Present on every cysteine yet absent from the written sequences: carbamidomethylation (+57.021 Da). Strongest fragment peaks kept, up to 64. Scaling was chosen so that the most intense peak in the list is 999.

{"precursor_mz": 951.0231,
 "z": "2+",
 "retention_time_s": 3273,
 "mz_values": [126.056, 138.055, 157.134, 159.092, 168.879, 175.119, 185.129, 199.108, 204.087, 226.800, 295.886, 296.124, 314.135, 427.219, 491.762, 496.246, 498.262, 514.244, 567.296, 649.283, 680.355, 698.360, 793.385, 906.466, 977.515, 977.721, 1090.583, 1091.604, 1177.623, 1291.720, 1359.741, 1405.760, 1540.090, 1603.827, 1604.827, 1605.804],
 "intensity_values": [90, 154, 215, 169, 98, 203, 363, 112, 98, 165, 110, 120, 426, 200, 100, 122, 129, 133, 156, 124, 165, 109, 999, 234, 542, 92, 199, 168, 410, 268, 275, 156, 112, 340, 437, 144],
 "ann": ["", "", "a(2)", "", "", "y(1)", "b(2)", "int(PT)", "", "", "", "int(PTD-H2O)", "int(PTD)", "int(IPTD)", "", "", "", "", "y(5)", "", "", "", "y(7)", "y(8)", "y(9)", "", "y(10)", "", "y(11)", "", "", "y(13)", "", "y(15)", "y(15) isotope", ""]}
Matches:
  ALIPTDLSIAIPEGTYAR (almost certain, 99%)
Molecular formula: C86H141N21O27 | Calculated monoisotopic mass: 1900.0306 Da | Backbone bonds with an ion: 10 of 17 | Neutral mass: 1900.032 Da | Order not fixed by the main ion series: A1-L2, P4-T5, D6-L7, P12-E13, G14-A17

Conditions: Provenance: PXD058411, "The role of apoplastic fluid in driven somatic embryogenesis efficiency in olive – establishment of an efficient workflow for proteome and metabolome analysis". The sample material stems from Olea europaea subsp. europaea. Recorded for this sample: strain: cultivar Galega vulgar, embryogenic line; material: conditioned culture medium (secretome). The digesting enzyme was trypsin. MS/MS acquired on Orbitrap Exploris 240.